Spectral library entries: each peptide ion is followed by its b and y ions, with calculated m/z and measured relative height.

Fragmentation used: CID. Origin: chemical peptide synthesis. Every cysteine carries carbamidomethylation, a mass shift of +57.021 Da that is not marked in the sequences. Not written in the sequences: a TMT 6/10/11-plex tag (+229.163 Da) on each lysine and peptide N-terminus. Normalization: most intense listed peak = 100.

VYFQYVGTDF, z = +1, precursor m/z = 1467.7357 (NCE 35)
492.302:12.0 <b2>
639.370:20.0 <b3>
701.314:2.0 <y6>
767.429:65.0 <b4>
930.492:90.0 <b5>
1029.561:98.0 <b6>
1086.582:30.0 <b7>
1139.504:1.0 <y9>
1187.630:31.0 <b8>
1302.657:100.0 <b9>

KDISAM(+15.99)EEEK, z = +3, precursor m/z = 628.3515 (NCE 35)
351.731:100.0 <b2²⁺>
376.276:14.3 <y1>
408.273:14.3 <b3²⁺>
451.789:28.6 <b4²⁺>
487.308:28.6 <b5²⁺>
505.318:28.6 <y2>
560.825:28.6 <b6²⁺>
634.361:14.3 <y3>
689.868:28.6 <b8²⁺>
754.389:14.3 <b9²⁺>
763.404:28.6 <y4>
1181.592:14.3 <y8>

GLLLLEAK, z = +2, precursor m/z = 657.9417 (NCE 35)
287.192:21.0 <b1>
376.276:38.0 <y1>
400.276:51.0 <b2>
401.765:4.0 <y5²⁺>
447.313:83.0 <y2>
513.360:86.0 <b3>
514.849:13.0 <y7²⁺>
576.355:78.0 <y3>
626.444:100.0 <b4>
689.440:89.0 <y4>
739.528:64.0 <b5>
802.524:74.0 <y5>
868.570:70.0 <b6>
915.608:47.0 <y6>
939.608:31.0 <b7>
1028.692:10.0 <y7>

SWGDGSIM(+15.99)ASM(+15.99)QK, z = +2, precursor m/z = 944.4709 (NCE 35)
317.202:4.2 <b1>
376.276:8.5 <y1>
503.282:7.0 <b2>
504.334:2.8 <y2>
560.303:2.8 <b3>
578.799:4.2 <y8²⁺>
651.370:2.8 <y3>
664.823:1.4 <y10²⁺>
675.330:100.0 <b4>
732.351:4.2 <b5>
738.402:5.6 <y4>
786.373:4.2 <y12²⁺>
809.439:2.8 <y5>
819.383:5.6 <b6>
932.468:4.2 <b7>
956.474:2.8 <y6>
1069.558:1.4 <y7>
1079.503:5.6 <b8>
1150.540:14.1 <b9>
1213.612:60.5 <y9>
1237.572:2.8 <b10>
1328.639:2.8 <y10>
1385.660:4.2 <y11>
1512.666:4.2 <b12>

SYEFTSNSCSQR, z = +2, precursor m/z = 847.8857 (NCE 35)
303.178:3.0 <y2>
317.202:23.0 <b1>
376.161:2.0 <y6²⁺>
390.210:7.0 <y3>
480.266:25.0 <b2>
550.240:8.0 <y4>
608.257:7.0 <y10²⁺>
609.308:100.0 <b3>
637.272:16.0 <y5>
751.315:17.0 <y6>
756.377:54.0 <b4>
838.347:26.0 <y7>
857.424:32.0 <b5>
939.395:53.0 <y8>
944.456:21.0 <b6>
1058.499:29.0 <b7>
1086.463:98.0 <y9>
1145.531:18.0 <b8>
1215.506:40.0 <y10>
1305.562:12.0 <b9>
1378.569:37.0 <y11>
1392.594:9.0 <b10>
1520.652:22.0 <b11>

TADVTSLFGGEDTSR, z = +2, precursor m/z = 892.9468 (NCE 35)
331.218:9.0 <b1>
363.199:30.0 <y3>
402.255:10.0 <b2>
478.226:12.0 <y4>
517.282:100.0 <b3>
607.268:2.0 <y5>
616.350:18.0 <b4>
664.290:5.0 <y6>
717.398:15.0 <b5>
721.311:18.0 <y7>
804.430:16.0 <b6>
868.380:26.0 <y8>
917.514:18.0 <b7>
981.464:9.0 <y9>
1064.583:22.0 <b8>
1068.496:17.0 <y10>
1121.604:7.0 <b9>
1169.543:31.0 <y11>
1178.625:5.0 <b10>
1268.612:87.0 <y12>
1307.668:15.0 <b11>
1383.639:13.0 <y13>
1422.695:41.0 <b12>
1454.676:19.0 <y14>
1523.743:2.0 <b13>
1610.775:6.0 <b14>